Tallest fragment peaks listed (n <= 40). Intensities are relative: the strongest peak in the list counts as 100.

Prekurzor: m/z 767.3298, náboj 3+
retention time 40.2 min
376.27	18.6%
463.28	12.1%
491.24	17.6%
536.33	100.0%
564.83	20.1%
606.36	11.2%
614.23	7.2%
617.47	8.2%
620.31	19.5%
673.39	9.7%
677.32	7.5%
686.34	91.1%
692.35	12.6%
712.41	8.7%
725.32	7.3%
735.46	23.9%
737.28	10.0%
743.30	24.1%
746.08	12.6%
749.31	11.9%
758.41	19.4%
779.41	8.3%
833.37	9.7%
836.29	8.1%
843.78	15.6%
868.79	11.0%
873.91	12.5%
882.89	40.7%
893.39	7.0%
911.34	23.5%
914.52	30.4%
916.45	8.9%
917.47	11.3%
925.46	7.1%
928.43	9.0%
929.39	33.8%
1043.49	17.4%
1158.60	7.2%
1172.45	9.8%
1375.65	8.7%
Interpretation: TYADYESVNEC[Carbamidomethyl]M[Oxidation]EGVC[Carbamidomethyl]K[TMT6plex] (confident, 99%)
Modifications: carbamidomethylation on C11, oxidation on M12, carbamidomethylation on C16 and a TMT 6/10/11-plex tag on K17
Precursor mass error: +1.3 ppm
Share of listed intensity explained: 68%
Backbone bonds with an ion: 10 of 16
Protein: Enhancer of rudimentary homolog (ERH, P84090)
Location: 18-34
Observed mass: 2298.968 Da
Stretches of unproven order: T1-D4, S7-V8, C11-E13
Assigned peaks: 536.33 y2 | 686.34 y9++ | 882.89 b15++ | 929.39 b8 | 743.30 b6 | 911.34 b8-H2O | 564.83 y7++ | 620.31 y8-H2O++ | 376.27 y1 | 1043.49 b9 | 843.78 y12++ | 692.35 y4 | 873.91 b15-H2O++ | 1172.45 b10 | 833.37 b14++ | 916.45 y13-H2O++ | 779.41 y11++ | 677.32 y9-H2O++ | 725.32 b6-H2O | 614.23 b5 | 925.46 y13++

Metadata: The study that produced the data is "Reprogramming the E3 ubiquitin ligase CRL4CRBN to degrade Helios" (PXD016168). The sample analysed here came from Homo sapiens. Recorded for this sample: run type: fraction series; strain: Jurkat; material: cells; health: T-cell acute lymphoblastic leukemia cell line; time: 4 hours; tmt channels: vehicle (DMSO) x3, ALV1 1 µM, ALV2 1 µM; fraction: 4. Protein cleavage by trypsin. Mass spectrometer: Orbitrap Fusion Lumos. Fragmentation method: CID. Fragment m/z values are accurate only to about 0.5.